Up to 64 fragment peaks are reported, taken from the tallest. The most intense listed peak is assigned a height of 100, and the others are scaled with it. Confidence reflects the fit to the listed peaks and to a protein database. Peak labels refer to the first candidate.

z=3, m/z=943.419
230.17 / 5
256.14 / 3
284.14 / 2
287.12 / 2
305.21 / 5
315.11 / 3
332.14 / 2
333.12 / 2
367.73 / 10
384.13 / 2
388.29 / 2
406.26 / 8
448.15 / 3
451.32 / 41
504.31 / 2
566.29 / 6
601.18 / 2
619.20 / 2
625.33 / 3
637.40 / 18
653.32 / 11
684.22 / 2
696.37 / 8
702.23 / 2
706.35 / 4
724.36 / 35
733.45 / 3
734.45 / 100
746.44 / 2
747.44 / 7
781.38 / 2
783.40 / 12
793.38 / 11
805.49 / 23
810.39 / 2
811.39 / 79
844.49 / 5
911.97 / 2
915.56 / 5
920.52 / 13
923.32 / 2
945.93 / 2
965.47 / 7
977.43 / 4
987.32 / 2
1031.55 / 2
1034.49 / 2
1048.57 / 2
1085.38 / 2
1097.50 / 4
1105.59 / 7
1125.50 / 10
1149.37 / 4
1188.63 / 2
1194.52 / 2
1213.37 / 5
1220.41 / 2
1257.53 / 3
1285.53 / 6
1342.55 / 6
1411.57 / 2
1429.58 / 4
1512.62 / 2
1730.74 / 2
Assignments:
451.32 y1 +K[TMTpro]
637.40 y2 +W
734.45 y3 +P
367.73 y3^2
805.49 y4 +A
920.52 y5 +D
1048.57 y6 +Q
1105.59 y7 +G
406.26 b1 +[TMTpro]-T
566.29 b2 +C[Carbamidomethyl]
653.32 b3 +S
724.36 b4 +A
811.39 b5 +S
965.47 b7 +PG
1125.50 b8 +C[Carbamidomethyl]
1285.53 b9 +C[Carbamidomethyl]
1342.55 b10 +G
1429.58 b11 +S
1031.55 y6-NH3
1188.63 y8-CH4SO
706.35 b4-H2O
793.38 b5-H2O
1411.57 b11-H2O
1512.62 b12-CH4SO
625.33 a3
696.37 a4
783.40 a5
1097.50 a8
1257.53 a9
256.14 int. PW-CO
284.14 int. PW
315.11 int. PGC[Carbamidomethyl]
333.12 int. M[Oxidation]GQ
448.15 int. M[Oxidation]GQD
619.20 int. PGC[Carbamidomethyl]C[Carbamidomethyl]GS
305.21 tag ion
ID: [TMTpro]-TC[Carbamidomethyl]SASPGC[Carbamidomethyl]C[Carbamidomethyl]GSM[Oxidation]M[Oxidation]GQDAPWK[TMTpro] (0.99)
Elemental formula: C102[13C]14H184N28[15N]4O39S5; Monoisotopic mass: 2827.2353 Da; Backbone bonds with an ion: 17 of 19; Source protein: Inositol-tetrakisphosphate 1-kinase (ITPK1, Q13572); Residues: 354-373; Neutral mass: 2827.235 Da; Residues the ladder does not order: P6-G7

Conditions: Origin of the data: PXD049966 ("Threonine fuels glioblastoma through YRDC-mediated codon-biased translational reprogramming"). Taxon: Homo sapiens. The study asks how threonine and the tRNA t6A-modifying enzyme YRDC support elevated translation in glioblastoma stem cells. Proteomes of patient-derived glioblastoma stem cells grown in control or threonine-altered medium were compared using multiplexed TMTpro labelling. Cell pellets lysed in NP-40 buffer with protease and phosphatase inhibitors; 50 µg protein trypsin-digested, TMTpro labelled, fractionated, and analysed on an Orbitrap Fusion Lumos with MS2 acquisition. Recorded for this sample: strain: GSC456; material: glioblastoma stem cells; health: glioblastoma; fraction: 04. The digest was prepared with trypsin. The fragmentation method was HCD, and the measurements were made on Orbitrap Fusion Lumos.